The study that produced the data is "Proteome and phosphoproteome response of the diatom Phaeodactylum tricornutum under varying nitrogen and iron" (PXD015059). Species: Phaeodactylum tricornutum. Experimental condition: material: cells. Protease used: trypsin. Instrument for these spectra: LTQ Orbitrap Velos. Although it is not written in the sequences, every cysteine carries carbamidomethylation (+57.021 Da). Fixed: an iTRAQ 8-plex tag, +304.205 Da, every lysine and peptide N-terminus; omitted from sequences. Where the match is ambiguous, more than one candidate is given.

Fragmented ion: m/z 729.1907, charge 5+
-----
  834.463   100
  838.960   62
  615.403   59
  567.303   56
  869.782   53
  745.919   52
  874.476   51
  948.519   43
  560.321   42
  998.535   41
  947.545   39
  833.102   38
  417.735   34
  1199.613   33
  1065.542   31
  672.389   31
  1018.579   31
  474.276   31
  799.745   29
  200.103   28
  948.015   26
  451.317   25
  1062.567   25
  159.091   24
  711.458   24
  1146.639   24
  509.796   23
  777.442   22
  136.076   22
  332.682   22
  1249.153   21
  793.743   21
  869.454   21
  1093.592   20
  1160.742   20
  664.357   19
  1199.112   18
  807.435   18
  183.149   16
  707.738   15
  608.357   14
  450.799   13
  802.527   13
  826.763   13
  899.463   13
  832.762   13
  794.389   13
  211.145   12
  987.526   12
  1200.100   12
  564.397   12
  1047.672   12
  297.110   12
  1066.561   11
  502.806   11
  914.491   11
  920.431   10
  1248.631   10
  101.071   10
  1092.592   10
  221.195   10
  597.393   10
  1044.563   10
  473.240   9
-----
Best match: FDPLGLAQVGSEQTFAWFQAAELKHSR [confident]
PTMs: only the fixed ones
Chemical formula: C153[13C]14H253N43[15N]2O46
Monoisotopic mass: 3640.9252 Da
Precursor mass error: -2.2 ppm
Explained intensity: 54%
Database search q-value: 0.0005
Organism: Phaeodactylum tricornutum
Residues the ladder does not order: F1-D2, G10-E12, A20-R27
Interpreted peaks: y8++ at 608.357, y9++ at 672.389, y10++ at 745.919, y11++ at 838.960, y12++ at 874.476, y13++ at 948.015, y14++ at 998.535, y15++ at 1062.567, y18++ at 1199.112, y18+++ at 799.745, y19+++ at 832.762, b2+ at 567.303, b3+ at 664.357, b4+ at 777.442, b5+ at 834.463, b6+ at 947.545, b7+ at 1018.579, b8+ at 1146.639, int. PL-CO at 183.149, int. AQ at 200.103, int. PL at 211.145, Q immonium at 101.071, W immonium at 159.091, y19+++ iso1 at 833.102, y13++ iso1 at 948.519, y18++ iso1 at 1199.613